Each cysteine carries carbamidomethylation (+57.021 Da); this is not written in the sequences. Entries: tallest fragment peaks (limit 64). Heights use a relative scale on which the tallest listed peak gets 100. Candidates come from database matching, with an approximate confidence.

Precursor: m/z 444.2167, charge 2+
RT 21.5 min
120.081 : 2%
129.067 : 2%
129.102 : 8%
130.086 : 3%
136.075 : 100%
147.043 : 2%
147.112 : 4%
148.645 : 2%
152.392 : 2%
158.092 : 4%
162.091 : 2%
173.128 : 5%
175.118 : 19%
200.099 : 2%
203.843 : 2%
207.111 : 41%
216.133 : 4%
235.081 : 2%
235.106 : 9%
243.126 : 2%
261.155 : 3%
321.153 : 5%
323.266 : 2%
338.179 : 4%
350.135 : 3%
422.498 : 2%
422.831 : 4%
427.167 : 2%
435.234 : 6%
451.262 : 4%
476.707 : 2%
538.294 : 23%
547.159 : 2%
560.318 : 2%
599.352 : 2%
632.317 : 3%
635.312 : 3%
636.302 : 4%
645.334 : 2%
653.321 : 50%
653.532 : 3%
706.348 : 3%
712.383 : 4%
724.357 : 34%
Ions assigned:
| m/z | ion |
|---|---|
| 175.118 | y1 +R |
| 338.179 | y2 +Y |
| 451.262 | y3 +L |
| 538.294 | y4 +S |
| 653.321 | y5 +D |
| 724.357 | y6 +A |
| 235.106 | b2 +YA |
| 350.135 | b3 +D |
| 158.092 | y1-NH3 |
| 321.153 | y2-NH3 |
| 635.312 | y5-H2O |
| 706.348 | y6-H2O |
| 207.111 | a2 |
| 136.075 | imm(Y) |
Match: YADSLYR
Estimated confidence: 0.99
Elemental formula: C40H58N10O13; Order not fixed by the main ion series: none

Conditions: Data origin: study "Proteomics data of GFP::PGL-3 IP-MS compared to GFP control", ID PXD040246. The sample analysed here came from Caenorhabditis elegans. Recorded for this sample: material: embryos; treatment: heat stress (26 °C); extract: GFP-Trap immunoprecipitation. Protein cleavage by trypsin. The instrument was Orbitrap Exploris 480, and the fragmentation method was HCD.